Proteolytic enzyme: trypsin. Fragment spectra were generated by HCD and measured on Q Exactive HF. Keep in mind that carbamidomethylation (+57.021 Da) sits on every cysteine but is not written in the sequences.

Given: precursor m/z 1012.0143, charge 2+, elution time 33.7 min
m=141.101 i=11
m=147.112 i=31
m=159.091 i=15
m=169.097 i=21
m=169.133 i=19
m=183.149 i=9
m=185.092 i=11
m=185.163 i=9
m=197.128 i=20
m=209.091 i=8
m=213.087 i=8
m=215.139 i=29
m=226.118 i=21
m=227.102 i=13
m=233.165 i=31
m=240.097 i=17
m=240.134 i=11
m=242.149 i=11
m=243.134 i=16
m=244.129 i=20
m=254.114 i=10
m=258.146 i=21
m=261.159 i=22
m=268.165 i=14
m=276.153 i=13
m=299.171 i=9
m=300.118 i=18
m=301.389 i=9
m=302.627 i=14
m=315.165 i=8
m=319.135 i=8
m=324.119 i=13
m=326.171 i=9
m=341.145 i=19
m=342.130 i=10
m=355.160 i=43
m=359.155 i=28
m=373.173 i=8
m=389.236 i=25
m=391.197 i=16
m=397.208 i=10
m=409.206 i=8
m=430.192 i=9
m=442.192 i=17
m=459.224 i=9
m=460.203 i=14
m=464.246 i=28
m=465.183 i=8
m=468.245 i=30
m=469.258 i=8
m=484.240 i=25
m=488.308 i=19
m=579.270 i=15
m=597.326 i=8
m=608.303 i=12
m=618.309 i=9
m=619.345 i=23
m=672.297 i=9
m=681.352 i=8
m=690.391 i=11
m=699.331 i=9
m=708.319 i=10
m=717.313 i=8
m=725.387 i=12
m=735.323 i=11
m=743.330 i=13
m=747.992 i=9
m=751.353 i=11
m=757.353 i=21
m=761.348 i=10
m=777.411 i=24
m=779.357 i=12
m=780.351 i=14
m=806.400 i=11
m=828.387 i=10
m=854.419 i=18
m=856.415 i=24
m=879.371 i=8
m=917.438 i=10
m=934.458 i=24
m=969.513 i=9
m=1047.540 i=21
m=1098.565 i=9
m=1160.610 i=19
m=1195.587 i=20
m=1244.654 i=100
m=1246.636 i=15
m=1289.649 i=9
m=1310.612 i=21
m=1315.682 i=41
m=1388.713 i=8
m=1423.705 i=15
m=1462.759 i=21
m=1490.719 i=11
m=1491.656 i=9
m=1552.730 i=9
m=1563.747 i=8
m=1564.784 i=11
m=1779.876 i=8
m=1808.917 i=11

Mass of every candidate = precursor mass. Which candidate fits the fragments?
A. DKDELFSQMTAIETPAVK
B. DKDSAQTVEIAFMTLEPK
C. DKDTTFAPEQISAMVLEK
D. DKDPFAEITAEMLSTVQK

C

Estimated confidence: probable
Marked peaks:
147.112	y1
226.118	b2-H2O
227.102	b2-NH3
244.129	b2
258.146	y2-H2O
276.153	y2
341.145	b3-H2O
342.130	b3-NH3
355.160	internal PEQ
359.155	b3
389.236	y3
442.192	b4-H2O
460.203	b4
468.245	internal PEQI
488.308	y4
619.345	y5
690.391	y6
708.319	b6
761.348	b7-H2O
777.411	y7
779.357	b7
1244.654	y11
1315.682	y12
1462.759	y13
1779.876	y16